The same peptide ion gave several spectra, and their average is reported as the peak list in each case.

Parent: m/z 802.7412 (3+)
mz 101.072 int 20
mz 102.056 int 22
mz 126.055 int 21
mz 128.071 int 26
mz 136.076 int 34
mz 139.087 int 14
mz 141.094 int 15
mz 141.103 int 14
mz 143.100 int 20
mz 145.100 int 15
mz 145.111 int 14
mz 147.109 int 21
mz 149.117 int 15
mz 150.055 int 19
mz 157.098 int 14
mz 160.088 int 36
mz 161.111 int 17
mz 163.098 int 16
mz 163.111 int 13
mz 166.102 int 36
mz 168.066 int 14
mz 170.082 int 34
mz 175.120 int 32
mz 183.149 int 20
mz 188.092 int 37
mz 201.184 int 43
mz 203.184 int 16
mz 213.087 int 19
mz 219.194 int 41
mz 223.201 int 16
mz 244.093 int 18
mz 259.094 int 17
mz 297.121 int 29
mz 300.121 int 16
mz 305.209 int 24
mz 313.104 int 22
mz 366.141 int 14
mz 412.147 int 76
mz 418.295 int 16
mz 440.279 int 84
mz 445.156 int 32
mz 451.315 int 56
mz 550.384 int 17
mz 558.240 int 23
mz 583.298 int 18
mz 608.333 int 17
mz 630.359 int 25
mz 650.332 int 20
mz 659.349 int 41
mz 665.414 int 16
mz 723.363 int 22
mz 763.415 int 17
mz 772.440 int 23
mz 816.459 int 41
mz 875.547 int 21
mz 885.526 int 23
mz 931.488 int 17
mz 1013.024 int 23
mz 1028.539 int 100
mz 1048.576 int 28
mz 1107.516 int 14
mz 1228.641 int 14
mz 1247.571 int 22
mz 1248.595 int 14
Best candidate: (itraq8)-Q(pyro)ANDLDYASLPDSVVEQVR - 90%
Mods: an iTRAQ 8-plex tag on the N-terminus and cyclisation to pyroglutamate on Q1 | Backbone bonds with an ion: 7 of 18 | Protein: Phosphate-binding protein PstS (pstS, P0AG82) | Position in protein: 312-330 | Species: Escherichia coli
Peaks accounted for:
y9: 1028.539
y7: 816.459
imm. Y: 136.076
y1: 175.120
y5: 630.359
whole tag: 305.209
b9-18: 1247.571
imm. E: 102.056
y13-17(2+): 723.363
imm. Q: 101.072
y8: 931.488
int PDS: 300.121
y11: 1228.641
b7: 1107.516

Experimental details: Species of origin: Escherichia coli. Fragmentation technique: HCD.